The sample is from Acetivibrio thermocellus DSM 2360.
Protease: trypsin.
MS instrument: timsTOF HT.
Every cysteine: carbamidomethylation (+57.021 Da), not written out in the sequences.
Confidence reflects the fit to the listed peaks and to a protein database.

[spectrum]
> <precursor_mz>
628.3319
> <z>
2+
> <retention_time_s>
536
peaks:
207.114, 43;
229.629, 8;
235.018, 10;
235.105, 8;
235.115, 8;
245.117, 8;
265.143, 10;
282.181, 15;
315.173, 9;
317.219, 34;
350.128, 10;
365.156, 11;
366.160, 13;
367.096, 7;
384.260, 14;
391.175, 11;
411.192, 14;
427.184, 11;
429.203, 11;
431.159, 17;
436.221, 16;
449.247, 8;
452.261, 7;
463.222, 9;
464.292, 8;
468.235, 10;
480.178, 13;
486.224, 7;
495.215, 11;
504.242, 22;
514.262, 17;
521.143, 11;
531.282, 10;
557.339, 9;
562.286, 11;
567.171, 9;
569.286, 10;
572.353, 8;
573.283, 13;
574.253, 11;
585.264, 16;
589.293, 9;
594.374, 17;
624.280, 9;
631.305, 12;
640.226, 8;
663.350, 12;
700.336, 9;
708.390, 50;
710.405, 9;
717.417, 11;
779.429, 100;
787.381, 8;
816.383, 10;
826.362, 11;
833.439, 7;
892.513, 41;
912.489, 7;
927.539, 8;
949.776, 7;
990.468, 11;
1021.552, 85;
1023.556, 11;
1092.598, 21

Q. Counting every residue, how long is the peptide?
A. Length: 11 residues.

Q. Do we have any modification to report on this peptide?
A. No modification to report.

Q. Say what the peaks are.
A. 317.219: y3 | 708.390: y6 | 779.429: y7 | 892.513: y8 | 1021.552: y9 | 1092.598: y10 | 235.105: b2 | 826.362: b7 | 207.114: a2

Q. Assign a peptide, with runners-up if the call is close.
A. YAEIADYIGLK - firm, 99%

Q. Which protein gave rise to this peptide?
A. Aldehyde-alcohol dehydrogenase (Cthe_0423, A3DCI2), residues 782 to 792.

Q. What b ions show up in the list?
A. b2 and b7.